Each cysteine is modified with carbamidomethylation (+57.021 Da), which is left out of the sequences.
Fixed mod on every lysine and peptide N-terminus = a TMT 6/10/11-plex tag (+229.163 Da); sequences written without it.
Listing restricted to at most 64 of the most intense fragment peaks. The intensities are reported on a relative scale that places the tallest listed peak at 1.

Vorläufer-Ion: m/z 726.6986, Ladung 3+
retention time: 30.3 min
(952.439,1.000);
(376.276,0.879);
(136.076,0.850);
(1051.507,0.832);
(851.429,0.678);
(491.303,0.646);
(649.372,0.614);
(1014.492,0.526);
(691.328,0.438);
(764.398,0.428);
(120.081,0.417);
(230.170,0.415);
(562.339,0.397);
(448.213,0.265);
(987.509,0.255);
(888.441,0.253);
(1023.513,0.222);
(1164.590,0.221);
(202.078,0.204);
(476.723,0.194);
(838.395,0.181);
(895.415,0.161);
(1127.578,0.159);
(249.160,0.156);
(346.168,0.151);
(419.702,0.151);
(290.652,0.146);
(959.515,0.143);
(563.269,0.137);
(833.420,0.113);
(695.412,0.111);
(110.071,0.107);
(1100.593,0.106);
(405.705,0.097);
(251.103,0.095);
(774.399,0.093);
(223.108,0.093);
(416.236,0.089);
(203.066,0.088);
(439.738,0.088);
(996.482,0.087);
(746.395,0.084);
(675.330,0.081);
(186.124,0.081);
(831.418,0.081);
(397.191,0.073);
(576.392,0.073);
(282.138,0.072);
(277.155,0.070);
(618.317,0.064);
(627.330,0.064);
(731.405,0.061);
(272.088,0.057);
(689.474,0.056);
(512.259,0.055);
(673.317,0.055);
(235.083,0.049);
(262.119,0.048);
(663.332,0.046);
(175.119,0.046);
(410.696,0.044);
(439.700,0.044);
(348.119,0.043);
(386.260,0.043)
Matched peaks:
376.28,y1 +K
491.30,y2 +D
562.34,y3 +A
649.37,y4 +S
764.40,y5 +D
851.43,y6 +S
1014.49,y7 +Y
1127.58,y8 +I
416.24,b2 +GE
563.27,b3 +M[Oxidation]
691.33,b4 +Q
838.40,b5 +F
895.42,b6 +G
952.44,b7 +G
1051.51,b8 +V
1164.59,b9 +I
746.40,y5-H2O
833.42,y6-H2O
996.48,y7-H2O
627.33,b4-CH4SO
673.32,b4-H2O
774.40,b5-CH4SO
831.42,b6-CH4SO
888.44,b7-CH4SO
987.51,b8-CH4SO
1100.59,b9-CH4SO
663.33,a4
1023.51,a8
203.07,int. SD
223.11,int. YS-CO
249.16,int. IY-CO
251.10,int. YS
262.12,int. FGG
277.16,int. IY
120.08,immonium F
136.08,immonium Y
230.17,whole tag
Match: GEM[Oxidation]QFGGVIYSDSADK (0.99)
Modifications: oxidation on M3
Monoisotopic mass: 2177.0716 Da
Intensity explained: 81%
Backbone bonds with an ion: 14 of 15
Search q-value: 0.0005
Precursor neutral mass: 2177.074 Da
Stretches of unproven order: G1-E2

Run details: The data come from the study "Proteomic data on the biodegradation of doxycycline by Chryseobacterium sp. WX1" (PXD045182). The sample was prepared from Chryseobacterium sp. P567. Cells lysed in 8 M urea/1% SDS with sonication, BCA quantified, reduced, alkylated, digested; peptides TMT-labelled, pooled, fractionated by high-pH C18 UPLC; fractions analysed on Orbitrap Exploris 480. Sample details: strain: WX1; material: cells; time: 24 h; medium: doxycycline degradation medium. Peptides were produced with trypsin as the protease. For these measurements the instrument was Orbitrap Exploris 480 and fragmentation was done by HCD.